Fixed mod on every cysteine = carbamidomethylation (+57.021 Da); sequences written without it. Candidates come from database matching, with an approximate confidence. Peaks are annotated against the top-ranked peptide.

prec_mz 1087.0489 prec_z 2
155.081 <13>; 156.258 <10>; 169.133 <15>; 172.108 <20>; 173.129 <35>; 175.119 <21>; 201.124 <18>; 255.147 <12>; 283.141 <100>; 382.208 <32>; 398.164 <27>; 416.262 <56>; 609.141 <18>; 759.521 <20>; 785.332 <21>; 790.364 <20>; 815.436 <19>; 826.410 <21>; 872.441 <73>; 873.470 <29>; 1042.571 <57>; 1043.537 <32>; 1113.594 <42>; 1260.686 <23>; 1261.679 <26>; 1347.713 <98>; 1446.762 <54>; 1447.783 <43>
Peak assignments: 175.119 (y(1)); 416.262 (y(3)); 815.436 (y(7)); 872.441 (y(8)); 1042.571 (y(10)); 1113.594 (y(11)); 1260.686 (y(12)); 1347.713 (y(13)); 1446.762 (y(14)); 1043.537 (y(20) 2+); 201.124 (b(2)); 826.410 (b(8)); 173.129 (a(2)); 155.081 (int. PG); 283.141 (int. PGQ); 382.208 (int. PGQV); 398.164 (int. DPGQ); 1261.679 (y(12) 13C)
Interpretation: SLEDPGQVSFAGIGGLNDQIR
Assignment confidence: almost certain, 99%
Modifications: none
Elemental formula: C93H149N27O33
Error: +1.0 ppm
Share of listed intensity explained: 78%
Protein match: AAA+ ATPase domain-containing protein (MMYC01_206304, A0A175VXN5)
Organism: Madurella mycetomatis
Observed mass: 2172.083 Da
Termini: one end was not made by the enzyme
Order not shown by the fragments: E3-Q7, G12-I13, G15-D18, Q19-I20

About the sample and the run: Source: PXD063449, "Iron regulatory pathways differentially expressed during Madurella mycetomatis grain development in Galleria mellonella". The sample under study is from Madurella mycetomatis. Conditions of this sample: strain: MM55; material: mycelia; treatment: iron limitation; time: 7 days; medium: iron-deplete yeast nitrogen base with glucose and glutamine, pH 6.5; extract: SDS lysate, FASP tryptic digest. The digest was prepared with trypsin. Fragmentation was carried out by HCD, with Q Exactive as the instrument.